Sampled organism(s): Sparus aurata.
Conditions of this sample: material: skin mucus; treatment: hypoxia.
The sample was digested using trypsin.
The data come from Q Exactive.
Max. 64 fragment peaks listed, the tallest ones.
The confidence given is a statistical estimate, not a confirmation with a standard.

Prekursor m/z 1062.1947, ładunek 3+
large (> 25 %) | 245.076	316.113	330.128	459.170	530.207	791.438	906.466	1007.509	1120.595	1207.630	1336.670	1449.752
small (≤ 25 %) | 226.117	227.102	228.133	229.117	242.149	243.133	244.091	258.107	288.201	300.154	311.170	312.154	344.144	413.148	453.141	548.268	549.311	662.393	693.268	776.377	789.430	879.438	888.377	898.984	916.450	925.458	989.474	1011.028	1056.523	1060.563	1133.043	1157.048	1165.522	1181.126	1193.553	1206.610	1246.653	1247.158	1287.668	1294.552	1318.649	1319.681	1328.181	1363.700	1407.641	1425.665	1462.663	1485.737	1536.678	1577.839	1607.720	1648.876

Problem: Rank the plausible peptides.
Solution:
* DVDEAYMNKVELEAKLESLTDEINFLR (99%)

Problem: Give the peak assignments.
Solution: y2 288.201; y4 549.311; y5 662.393; y6 791.438; y7 906.466; y8 1007.509; y9 1120.595; y10 1207.630; y11 1336.670; y12 1449.752; y13 1577.839; y13++ 789.430; y14 1648.876; y20++ 1181.126; y21++ 1246.653; y22++ 1328.181; y23++ 1363.700; y25++ 1485.737; b3 330.128; b4 459.170; b5 530.207; b6 693.268; b10 1165.522; b11 1294.552; b12 1407.641; b13 1536.678; b14 1607.720; b17++ 989.474; y22-NH3++ 1319.681; parent-NH3+++ 1056.523; IN internal 228.133; VE internal 229.117; EL internal 243.133; DE internal 245.076; DEA internal 316.113; VDE internal 344.144; y21++ 13C 1247.158

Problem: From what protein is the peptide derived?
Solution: Cytoskeletal type II keratin 8 (A0A1S6JYS2), residues 229 to 255; number of other genes with the same peptide: 1.

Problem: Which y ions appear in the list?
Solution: y2, y4, y5, y6, y7, y8, y9, y10, y11, y12, y13, y14, y20, y21, y22, y23 and y25.

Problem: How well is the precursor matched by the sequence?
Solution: The mass error is -0.7 ppm, as the calculated m/z is 1062.1955.

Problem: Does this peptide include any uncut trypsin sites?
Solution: Yes, 2; the enzyme did not cut after K9 and K15.